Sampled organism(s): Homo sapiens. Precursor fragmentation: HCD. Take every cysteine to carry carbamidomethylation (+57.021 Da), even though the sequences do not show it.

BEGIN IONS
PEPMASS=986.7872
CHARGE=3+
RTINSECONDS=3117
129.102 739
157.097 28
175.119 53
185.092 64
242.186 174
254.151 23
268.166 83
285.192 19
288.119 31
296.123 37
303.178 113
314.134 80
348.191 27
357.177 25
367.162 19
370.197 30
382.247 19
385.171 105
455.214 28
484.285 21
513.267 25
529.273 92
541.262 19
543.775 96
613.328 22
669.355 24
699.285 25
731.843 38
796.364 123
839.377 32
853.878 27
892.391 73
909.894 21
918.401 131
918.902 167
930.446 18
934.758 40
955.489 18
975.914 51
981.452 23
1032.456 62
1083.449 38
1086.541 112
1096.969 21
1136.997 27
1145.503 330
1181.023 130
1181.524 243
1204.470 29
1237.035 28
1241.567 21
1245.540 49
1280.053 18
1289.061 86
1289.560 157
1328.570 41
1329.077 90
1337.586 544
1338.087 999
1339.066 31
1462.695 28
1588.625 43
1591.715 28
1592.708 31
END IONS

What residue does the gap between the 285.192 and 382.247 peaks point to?
A gap of 97.055 fits proline (P), residue mass 97.053.

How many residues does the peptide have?
25 residues in total.

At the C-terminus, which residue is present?
Arginine, R.

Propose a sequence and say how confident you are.
[Carbamyl]-LKPSEAPELDEDEGFGDWSQRPEQR
P(correct): 0.99

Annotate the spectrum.
129.102 [a1]; 157.097 [b1]; 175.119 [y1]; 185.092 [internal PS]; 268.166 [b2-NH3]; 285.192 [b2]; 288.119 [internal SEA]; 296.123 [internal PSE-H2O]; 303.178 [y2]; 314.134 [internal PSE]; 382.247 [b3]; 385.171 [internal PSEA]; 455.214 [internal PELD]; 529.273 [y4]; 543.775 [y8++]; 669.355 [b6]; 699.285 [internal PELDED]; 731.843 [y12++]; 796.364 [y13++]; 853.878 [y14++]; 909.894 [y15-NH3++]; 918.401 [y15++]; 918.902 [y15++ 13C]; 934.758 [y24+++]; 975.914 [y16++]; 1032.456 [y17++]; 1086.541 [y8]; 1096.969 [y18++]; 1136.997 [y19-NH3++]; 1145.503 [y19++]; 1181.023 [y20++]; 1181.524 [y20++ 13C]; 1237.035 [y21-NH3++]; 1241.567 [y10-NH3]; 1245.540 [y21++]; 1280.053 [y22-H2O++]; 1289.061 [y22++]; 1289.560 [y22++ 13C]; 1329.077 [y23-NH3++]; 1337.586 [y23++]; 1338.087 [y23++ 13C]; 1591.715 [y13]; 1592.708 [y13 13C]